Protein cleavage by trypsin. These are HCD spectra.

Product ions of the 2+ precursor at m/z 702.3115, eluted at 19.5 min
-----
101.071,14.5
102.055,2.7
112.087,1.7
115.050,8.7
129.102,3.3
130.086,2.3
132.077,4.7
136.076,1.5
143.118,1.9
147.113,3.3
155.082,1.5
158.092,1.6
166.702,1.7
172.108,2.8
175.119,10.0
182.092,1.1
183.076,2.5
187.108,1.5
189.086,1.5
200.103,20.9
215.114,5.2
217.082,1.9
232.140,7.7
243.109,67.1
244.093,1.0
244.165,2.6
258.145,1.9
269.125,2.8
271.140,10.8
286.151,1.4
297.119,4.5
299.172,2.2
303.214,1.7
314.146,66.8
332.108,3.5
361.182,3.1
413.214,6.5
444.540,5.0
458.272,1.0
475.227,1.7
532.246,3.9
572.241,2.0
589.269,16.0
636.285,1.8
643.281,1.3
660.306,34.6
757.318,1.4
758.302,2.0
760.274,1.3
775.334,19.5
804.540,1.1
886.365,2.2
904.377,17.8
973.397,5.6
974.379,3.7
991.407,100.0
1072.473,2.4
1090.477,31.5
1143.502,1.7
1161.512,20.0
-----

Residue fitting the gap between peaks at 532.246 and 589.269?
The two peaks differ by 57.023; this matches glycine (G), residue mass 57.021.

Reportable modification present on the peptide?
Yes, carbamylation on the N-terminus.

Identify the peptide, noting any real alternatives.
#1 [+43.0058]-AQAVSEDAGGNEGR (99%)

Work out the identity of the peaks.
- imm Q, 101.071
- imm E, 102.055
- imm R-NH3, 112.087
- b1, 115.050
- y1-NH3, 158.092
- internal QA-CO, 172.108
- y1, 175.119
- internal VS, 187.108
- internal SE-CO, 189.086
- internal QA, 200.103
- a2, 215.114
- internal SE, 217.082
- y2, 232.140
- b2, 243.109
- internal NE, 244.093
- internal AVS, 258.145
- a3, 286.151
- b3-NH3, 297.119
- internal QAV, 299.172
- b3, 314.146
- internal SED, 332.108
- y3, 361.182
- b4, 413.214
- y4, 475.227
- y5, 532.246
- y6-NH3, 572.241
- y6, 589.269
- y13-H2O++, 636.285
- y7-NH3, 643.281
- y7, 660.306
- y8-H2O, 757.318
- y8-NH3, 758.302
- y8, 775.334
- y9-H2O, 886.365
- y9, 904.377
- y10-H2O, 973.397
- y10-NH3, 974.379
- y10, 991.407
- y11-H2O, 1072.473
- y11, 1090.477
- y12-H2O, 1143.502
- y12, 1161.512

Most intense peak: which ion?
m/z 991.407 is due to y10, that is, the last 10 residues (SEDAGGNEGR), charge 1+.